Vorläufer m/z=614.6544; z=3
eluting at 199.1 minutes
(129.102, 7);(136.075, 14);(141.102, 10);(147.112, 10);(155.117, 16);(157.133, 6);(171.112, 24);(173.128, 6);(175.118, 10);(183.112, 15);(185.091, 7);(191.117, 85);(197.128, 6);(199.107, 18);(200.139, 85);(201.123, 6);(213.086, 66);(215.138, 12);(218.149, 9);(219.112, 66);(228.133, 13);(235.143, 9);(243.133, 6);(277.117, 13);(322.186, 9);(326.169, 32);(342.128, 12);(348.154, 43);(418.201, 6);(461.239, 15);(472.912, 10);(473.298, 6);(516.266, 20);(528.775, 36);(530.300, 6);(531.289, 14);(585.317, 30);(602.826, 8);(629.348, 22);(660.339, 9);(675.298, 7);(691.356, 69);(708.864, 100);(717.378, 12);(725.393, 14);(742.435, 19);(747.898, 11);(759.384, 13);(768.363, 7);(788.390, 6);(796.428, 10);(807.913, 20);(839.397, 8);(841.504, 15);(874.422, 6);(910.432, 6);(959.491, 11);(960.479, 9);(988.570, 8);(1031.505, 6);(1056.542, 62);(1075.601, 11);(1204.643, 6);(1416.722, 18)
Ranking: {"NIPTPDESFVIIH[+57.0215]FR": "good"}
Molecular formula: C85H128N22O24; Monoisotopic mass: 1840.9472 Da; Mass error: -3.2 ppm; Share of listed intensity explained: 32%; Bonds covered: 13 of 14; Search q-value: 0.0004; Order taken from the database: N1-I2
Labelled peaks:
y_1 175.118
a_2 200.139
b_2 228.133
y_2 322.186
int PDE 342.128
y_3 516.266
y_9++ 602.826
y_4 629.348
y_10++ 660.339
int PDESFV 675.298
y_11++ 708.864
y_5 742.435
y_12++ 759.384
y_13++ 807.913
y_6 841.504
y_7 988.570
y_8 1075.601
y_9 1204.643
y_11 1416.722

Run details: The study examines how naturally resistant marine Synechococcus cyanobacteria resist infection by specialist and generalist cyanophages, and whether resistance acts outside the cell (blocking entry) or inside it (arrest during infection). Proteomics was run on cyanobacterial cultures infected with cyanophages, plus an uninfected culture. The sample: organism: Synechococcus; treatment: cyanophage infection. Peptides were generated by digestion with trypsin. Data were collected with HCD fragmentation on Q Exactive.